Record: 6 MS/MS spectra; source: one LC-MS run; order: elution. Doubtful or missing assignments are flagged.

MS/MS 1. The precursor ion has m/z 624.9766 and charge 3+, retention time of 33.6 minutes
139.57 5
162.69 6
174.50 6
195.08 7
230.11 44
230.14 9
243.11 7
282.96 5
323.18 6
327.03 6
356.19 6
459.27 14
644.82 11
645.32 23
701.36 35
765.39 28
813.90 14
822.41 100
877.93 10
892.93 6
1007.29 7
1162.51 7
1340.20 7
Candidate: TQNQIEEQKEADRQR
Conf.: 0.90
Lower-ranked matches: n/a
Matched peaks: 459.27 = y3 +RQR, 230.14 = y3²⁺, 323.18 = y5²⁺ +AD, 644.82 = y10²⁺, 701.36 = y11²⁺ +I, 765.39 = y12²⁺ +Q, 822.41 = y13²⁺ +N, 230.11 = b2 +TQ, 813.90 = y13-NH3²⁺, 877.93 = y14-NH3²⁺, 243.11 = QN internal, 356.19 = NQI internal

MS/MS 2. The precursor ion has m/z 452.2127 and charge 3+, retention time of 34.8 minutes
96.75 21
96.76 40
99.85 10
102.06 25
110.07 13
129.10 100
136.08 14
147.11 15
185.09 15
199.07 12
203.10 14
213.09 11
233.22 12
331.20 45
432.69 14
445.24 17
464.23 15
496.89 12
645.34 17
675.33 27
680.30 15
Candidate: GRYSSETENPSK
Conf.: 0.90
Lower-ranked matches: n/a
Matched peaks: 147.11 = y1 +K, 331.20 = y3 +PS, 445.24 = y4 +N, 675.33 = y6 +TE, 464.23 = b4, 680.30 = b6 +SE, 129.10 = y1-H2O, 102.06 = Imm-E, 136.08 = Imm-Y

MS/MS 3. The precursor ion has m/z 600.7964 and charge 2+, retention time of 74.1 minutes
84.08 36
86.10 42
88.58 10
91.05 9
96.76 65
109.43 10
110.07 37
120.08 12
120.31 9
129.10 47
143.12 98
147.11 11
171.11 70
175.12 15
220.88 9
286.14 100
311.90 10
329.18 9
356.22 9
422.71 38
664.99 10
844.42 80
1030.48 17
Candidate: AVDAPDSEAVAR
Conf.: 0.80
Lower-ranked matches: anything else - 0.20
Matched peaks: 175.12 = y1 +R, 844.42 = y8, 422.71 = y8²⁺, 1030.48 = y10 +DA, 171.11 = b2 +AV, 286.14 = b3 +D, 143.12 = a2

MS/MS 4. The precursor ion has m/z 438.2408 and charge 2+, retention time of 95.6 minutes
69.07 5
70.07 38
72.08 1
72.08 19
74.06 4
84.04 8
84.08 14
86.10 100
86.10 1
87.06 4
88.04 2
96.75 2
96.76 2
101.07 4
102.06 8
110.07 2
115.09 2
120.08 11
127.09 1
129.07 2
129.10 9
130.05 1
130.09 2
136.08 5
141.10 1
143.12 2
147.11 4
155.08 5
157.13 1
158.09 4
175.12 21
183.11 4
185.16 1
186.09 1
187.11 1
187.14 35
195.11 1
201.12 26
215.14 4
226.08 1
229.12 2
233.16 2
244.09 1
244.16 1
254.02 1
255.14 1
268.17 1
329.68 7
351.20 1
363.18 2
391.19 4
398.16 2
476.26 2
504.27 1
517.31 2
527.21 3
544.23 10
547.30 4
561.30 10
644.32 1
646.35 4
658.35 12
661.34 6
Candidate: TINAIGMR
Conf.: 0.65
Lower-ranked matches: anything else - 0.35
Matched peaks: 175.12 = y1 +R, 363.18 = y3 +GM, 476.26 = y4 +I, 547.30 = y5 +A, 661.34 = y6 +N, 215.14 = b2 +TI, 158.09 = y1-NH3, 644.32 = y6-NH3, 74.06 = a1, 187.14 = a2, 186.09 = NA internal, 86.10 = Imm-L/I, 87.06 = Imm-N
Looks chimeric with: KGDNEIPGLTDR, charge 3, m/z 438.89; its peaks: 391.19 = y3, 504.27 = y4, 544.23 = b5, 561.30 = y5, 658.35 = y6

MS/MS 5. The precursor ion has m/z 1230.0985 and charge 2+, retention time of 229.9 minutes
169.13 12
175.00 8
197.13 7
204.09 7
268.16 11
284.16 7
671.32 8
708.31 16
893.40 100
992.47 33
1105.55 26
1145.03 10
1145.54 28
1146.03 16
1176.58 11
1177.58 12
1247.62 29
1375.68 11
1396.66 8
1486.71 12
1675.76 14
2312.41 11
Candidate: GIPVSGC(+57.02)LGDQQAALVGQC(+57.02)C(+57.02)LQK
Conf.: 0.99
Lower-ranked matches: n/a
Matched peaks: 708.31 = y5, 893.40 = y7 +GQ, 992.47 = y8 +V, 1105.55 = y9 +L, 1176.58 = y10 +A, 1247.62 = y11 +A, 1375.68 = y12 +Q, 1675.76 = y15 +GDQ, 1145.03 = y21²⁺, 268.16 = b3 +GIP, 671.32 = b7, 1486.71 = y13-NH3, 169.13 = PV-CO internal, 197.13 = PV internal, 284.16 = PVS internal, 1177.58 = y10 13C

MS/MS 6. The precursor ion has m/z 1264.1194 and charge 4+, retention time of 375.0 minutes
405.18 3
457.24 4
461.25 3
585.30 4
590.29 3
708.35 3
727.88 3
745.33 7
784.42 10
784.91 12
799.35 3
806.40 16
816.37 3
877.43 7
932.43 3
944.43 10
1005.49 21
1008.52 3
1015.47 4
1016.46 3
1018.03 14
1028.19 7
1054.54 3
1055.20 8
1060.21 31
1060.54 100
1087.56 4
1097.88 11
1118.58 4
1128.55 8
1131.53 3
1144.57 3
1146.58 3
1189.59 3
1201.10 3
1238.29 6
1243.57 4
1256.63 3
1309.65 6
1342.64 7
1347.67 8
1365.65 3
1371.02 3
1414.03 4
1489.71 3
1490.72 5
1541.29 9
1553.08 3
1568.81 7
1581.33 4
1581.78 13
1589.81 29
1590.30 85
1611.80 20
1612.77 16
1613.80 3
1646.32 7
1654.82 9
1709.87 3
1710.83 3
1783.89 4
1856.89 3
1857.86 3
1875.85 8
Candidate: unknown

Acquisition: Species: Trichoplax sp. H2. The sample: material: whole animals. For digestion, trypsin was used. Measured on Q Exactive (HCD).